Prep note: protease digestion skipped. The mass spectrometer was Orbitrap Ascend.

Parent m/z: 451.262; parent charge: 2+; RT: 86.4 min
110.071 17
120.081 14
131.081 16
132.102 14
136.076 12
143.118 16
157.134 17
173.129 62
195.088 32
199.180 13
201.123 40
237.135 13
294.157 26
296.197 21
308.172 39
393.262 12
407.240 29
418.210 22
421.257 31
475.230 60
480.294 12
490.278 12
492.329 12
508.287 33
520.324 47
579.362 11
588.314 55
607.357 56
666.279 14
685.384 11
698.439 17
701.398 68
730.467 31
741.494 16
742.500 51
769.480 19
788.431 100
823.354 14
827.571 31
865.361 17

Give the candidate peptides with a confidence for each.
LSLLGHVY (99%)

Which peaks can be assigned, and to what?
m/z 110.071: immonium H
m/z 136.076: immonium Y
m/z 173.129: a2
m/z 195.088: internal GH
m/z 201.123: b2
m/z 237.135: internal HV
m/z 294.157: internal GHV
m/z 296.197: b3-18
m/z 308.172: internal LGH
m/z 407.240: internal LGHV
m/z 418.210: y3
m/z 421.257: internal LLGH
m/z 475.230: y4
m/z 588.314: y5
m/z 701.398: y6
m/z 788.431: y7

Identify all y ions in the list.
y3, y4, y5, y6 and y7.

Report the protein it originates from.
Cell division cycle protein 27 homolog (CDC27, P30260), residues 118 to 125.

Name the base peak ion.
m/z 788.431 is y7: the last 7 residues (SLLGHVY), charge 1+.

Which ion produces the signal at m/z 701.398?
The ion y6 gives the peak at m/z 701.398; it corresponds to the last 6 residues (LLGHVY), charge 1+.